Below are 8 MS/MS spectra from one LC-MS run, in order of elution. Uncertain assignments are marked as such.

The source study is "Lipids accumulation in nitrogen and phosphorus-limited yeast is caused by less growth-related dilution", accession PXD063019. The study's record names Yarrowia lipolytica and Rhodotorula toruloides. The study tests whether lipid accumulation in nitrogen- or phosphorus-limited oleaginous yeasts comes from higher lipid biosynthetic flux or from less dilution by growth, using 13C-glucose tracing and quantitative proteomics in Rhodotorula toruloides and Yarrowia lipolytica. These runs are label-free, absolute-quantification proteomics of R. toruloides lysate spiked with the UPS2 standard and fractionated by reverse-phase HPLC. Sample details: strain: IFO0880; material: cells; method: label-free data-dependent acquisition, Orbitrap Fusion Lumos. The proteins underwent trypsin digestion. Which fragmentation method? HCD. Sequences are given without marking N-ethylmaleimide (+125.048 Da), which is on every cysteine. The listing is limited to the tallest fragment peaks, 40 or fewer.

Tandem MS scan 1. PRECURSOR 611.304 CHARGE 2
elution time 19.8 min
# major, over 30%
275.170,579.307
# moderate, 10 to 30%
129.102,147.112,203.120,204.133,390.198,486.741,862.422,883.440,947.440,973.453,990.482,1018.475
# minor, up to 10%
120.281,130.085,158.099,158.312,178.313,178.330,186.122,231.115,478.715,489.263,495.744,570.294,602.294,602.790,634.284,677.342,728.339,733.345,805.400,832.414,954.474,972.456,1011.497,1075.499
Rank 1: RMM(ox)QAVVDAGK, probability 55%; or RM(ox)MQAVVDAGK, probability 45%
Protein's organism: Rhodotorula toruloides | Observed mass: 1220.593 Da
What each peak is, assuming the first:
mz,ion
579.307,precursor-CH4SO^2
275.170,y3
947.440,b8
204.133,y2
883.440,b8-CH4SO
147.112,y1
1018.475,b9
390.198,y4
129.102,y1-H2O
1075.499,b10
733.345,b6
832.414,b7
602.790,precursor-NH3^2
954.474,b9-CH4SO
489.263,y5
634.284,b5
130.085,y1-NH3
602.294,precursor-H2O^2
1011.497,b10-CH4SO
186.122,y2-H2O
Probably mixed in: MVQGQDNSTIK (2+), giving b2 231.115, y6 677.342, y7 805.400, y8 862.422, y9 990.482

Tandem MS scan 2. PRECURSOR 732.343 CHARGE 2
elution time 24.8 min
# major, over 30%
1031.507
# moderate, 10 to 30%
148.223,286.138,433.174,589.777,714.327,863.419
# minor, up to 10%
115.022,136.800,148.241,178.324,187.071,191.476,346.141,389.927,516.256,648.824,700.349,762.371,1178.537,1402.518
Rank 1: DAVM(ox)PATNGAGSSAAK, probability 90%
Chemical formula: C58H98N18O24S | Observed mass: 1462.671 Da
What each peak is:
mz,ion
1031.507,y12
286.138,b3
589.777,y13^2
433.174,b4
863.419,y10
516.256,y12^2
1178.537,y13
762.371,y9
187.071,b2

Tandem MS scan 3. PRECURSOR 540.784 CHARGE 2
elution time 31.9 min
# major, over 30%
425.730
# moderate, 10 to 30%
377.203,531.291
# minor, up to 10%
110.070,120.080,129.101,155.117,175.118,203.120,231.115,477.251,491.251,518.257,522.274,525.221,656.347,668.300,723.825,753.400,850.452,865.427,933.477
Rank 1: VMPPGGGGVPGR, probability 90%
Chemical formula: C46H77N15O13S | Observed mass: 1079.553 Da
What each peak is:
mz,ion
425.730,y10^2
377.203,y9^2
753.400,y9
850.452,y10
656.347,y8
203.120,a2
231.115,b2
175.118,y1
491.251,y11^2

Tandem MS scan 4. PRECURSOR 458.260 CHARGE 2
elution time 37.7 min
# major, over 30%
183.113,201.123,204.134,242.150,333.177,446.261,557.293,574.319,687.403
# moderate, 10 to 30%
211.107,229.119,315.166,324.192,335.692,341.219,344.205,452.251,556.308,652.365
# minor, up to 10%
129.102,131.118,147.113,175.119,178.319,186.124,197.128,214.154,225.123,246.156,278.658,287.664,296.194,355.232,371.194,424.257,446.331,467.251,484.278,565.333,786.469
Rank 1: EVLQIEGK, probability 99%
Chemical formula: C40H70N10O14 | Protein's organism: Rhodotorula toruloides | Observed mass: 914.505 Da
What each peak is:
mz,ion
687.403,y6
446.261,y4
201.123,a2
574.319,y5
204.134,y2
557.293,y5-NH3
242.150,LQ internal
333.177,y3
315.166,y3-H2O
324.192,b3-H2O
344.205,y6^2
229.119,b2
335.692,y6-NH3^2
452.251,b4-H2O
556.308,y5-H2O
211.107,b2-H2O
341.219,VLQ internal
278.658,y5-H2O^2
129.102,y1-H2O
186.124,y2-H2O
147.113,y1
355.232,LQI internal
214.154,LQ-CO internal
484.278,LQIE internal
371.194,QIE internal
565.333,b5-H2O
287.664,y5^2
786.469,y7

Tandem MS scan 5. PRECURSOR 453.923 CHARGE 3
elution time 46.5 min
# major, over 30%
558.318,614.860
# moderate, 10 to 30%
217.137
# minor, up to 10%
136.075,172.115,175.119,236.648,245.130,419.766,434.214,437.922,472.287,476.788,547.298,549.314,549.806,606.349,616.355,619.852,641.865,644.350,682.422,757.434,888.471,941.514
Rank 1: MLYNRPLPISR, probability 99%
Chemical formula: C61H102N18O15S | Observed mass: 1358.747 Da
What each peak is:
mz,ion
558.318,y9^2
614.860,y10^2
217.137,a2
476.788,y8^2
682.422,y6
472.287,y4
245.130,b2
175.119,y1
136.075,immonium Y
549.806,b9^2
434.214,YNR internal
549.314,y9-H2O^2
236.648,y4^2
606.349,y10-NH3^2
419.766,y7^2
888.471,b7
547.298,LYNR internal

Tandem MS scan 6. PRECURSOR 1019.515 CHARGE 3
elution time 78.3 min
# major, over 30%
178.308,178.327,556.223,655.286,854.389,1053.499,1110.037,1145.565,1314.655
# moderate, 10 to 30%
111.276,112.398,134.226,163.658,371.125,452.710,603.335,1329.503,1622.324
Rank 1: LSDLPQLALPTDYPRPSGENALSM(ox)VEAR, probability 60%; or something else, probability 40%
Observed mass: 3055.523 Da
What each peak is:
mz,ion
1053.499,y19^2
1314.655,y24^2
1145.565,y21^2
1110.037,y20^2

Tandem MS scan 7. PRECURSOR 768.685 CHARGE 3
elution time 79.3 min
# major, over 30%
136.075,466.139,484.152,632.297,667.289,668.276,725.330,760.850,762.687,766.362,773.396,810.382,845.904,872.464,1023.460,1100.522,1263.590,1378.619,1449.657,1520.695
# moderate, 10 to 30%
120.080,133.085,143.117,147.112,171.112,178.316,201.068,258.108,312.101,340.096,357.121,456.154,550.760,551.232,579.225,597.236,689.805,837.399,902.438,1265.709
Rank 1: QCGSLAVAADYCVDNHFLK, probability 99%
Chemical formula: C101H150N26O32S2 | Observed mass: 2303.033 Da
What each peak is:
mz,ion
762.687,precursor-H2O^3
760.850,y12^2
1100.522,y8
810.382,y13^2
845.904,y14^2
1378.619,y10
725.330,y11^2
1263.590,y9
1449.657,y11
136.075,immonium Y
773.396,y6
872.464,y7
766.362,b7-H2O
1520.695,y12
484.152,b4-NH3
667.289,b6-H2O
632.297,y9^2
1023.460,b10-H2O
668.276,b6-NH3
147.112,y1
258.108,AAD internal
902.438,y15^2
340.096,b2-NH3
171.112,AV internal
837.399,b8-H2O
597.236,b5-NH3
689.805,y10^2
550.760,y8^2
357.121,b2
120.080,immonium F
143.117,AV-CO internal

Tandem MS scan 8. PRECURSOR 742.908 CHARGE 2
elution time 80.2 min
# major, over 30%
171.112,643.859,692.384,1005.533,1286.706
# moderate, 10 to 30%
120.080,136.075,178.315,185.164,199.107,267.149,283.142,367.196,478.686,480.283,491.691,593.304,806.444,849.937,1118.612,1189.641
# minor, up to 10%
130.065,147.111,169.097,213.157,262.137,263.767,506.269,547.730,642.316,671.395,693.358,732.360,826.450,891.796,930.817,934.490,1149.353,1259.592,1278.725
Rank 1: TPPAIAQFANVLDK, probability 99%
Chemical formula: C68H109N17O20 | Observed mass: 1483.801 Da
What each peak is:
mz,ion
692.384,y13^2
1286.706,y12
1005.533,y9
171.112,a2
643.859,y12^2
199.107,b2
120.080,immonium F
1118.612,y10
185.164,VL-CO internal
480.283,b5
1189.641,y11
806.444,y7
367.196,b4
934.490,y8
262.137,y2
169.097,PA internal
213.157,VL internal
826.450,b8
147.111,y1